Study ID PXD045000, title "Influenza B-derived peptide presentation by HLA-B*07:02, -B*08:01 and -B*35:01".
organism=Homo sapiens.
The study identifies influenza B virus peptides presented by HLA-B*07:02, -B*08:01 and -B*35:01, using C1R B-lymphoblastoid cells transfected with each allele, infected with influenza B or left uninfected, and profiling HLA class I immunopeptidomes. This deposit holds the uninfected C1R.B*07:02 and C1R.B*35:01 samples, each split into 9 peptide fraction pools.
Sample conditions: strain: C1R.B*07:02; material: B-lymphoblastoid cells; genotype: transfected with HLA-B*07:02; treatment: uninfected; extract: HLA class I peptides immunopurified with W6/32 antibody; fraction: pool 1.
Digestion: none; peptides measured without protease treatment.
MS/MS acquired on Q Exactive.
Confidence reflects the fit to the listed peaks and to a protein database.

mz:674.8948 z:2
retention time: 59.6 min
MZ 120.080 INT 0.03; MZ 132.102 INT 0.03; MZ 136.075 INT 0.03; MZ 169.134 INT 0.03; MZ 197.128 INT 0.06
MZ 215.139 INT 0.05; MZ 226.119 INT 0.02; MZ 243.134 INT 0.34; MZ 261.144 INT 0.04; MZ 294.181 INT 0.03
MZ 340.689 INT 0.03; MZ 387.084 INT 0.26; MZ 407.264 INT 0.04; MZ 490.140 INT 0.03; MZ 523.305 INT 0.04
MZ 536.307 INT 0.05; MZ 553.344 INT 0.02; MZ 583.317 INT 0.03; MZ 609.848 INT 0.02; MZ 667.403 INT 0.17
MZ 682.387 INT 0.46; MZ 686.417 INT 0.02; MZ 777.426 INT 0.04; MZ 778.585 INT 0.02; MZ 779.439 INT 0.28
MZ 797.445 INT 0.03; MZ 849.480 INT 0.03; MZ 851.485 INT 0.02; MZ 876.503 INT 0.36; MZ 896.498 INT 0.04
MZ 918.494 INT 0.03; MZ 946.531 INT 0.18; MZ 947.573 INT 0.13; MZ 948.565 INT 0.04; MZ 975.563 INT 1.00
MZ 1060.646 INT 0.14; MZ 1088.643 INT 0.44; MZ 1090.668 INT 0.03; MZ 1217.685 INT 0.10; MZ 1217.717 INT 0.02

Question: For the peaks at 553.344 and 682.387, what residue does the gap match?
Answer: Observed 129.043, residue mass 129.043, matched to glutamate (E).

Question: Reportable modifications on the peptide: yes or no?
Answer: Negative.

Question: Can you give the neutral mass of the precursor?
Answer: 1347.775 Da [(m/z − 1.00728) × 2].

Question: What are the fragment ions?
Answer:
  132.102 y1 +L
  261.144 y2 +E
  667.403 y6
  197.128 b2 +VP
  553.344 b5 +RSL
  682.387 b6 +E
  779.439 b7 +P
  975.563 b9 +PV
  1088.643 b10 +L
  1217.685 b11 +E
  243.134 y2-H2O
  536.307 b10-NH3(2+)
  169.134 a2
  1060.646 a10
  294.181 internal PPV
  407.264 internal PPVL
  583.317 internal PRSLE

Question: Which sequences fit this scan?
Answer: VPRSLEPPVLEL (confidence 99%)

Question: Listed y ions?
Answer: y1, y2 and y6.

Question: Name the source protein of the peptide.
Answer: Lysine-specific demethylase 5A (KDM5A, P29375), residues 1426 to 1437.

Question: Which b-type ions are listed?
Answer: b2, b5, b6, b7, b9, b10 and b11.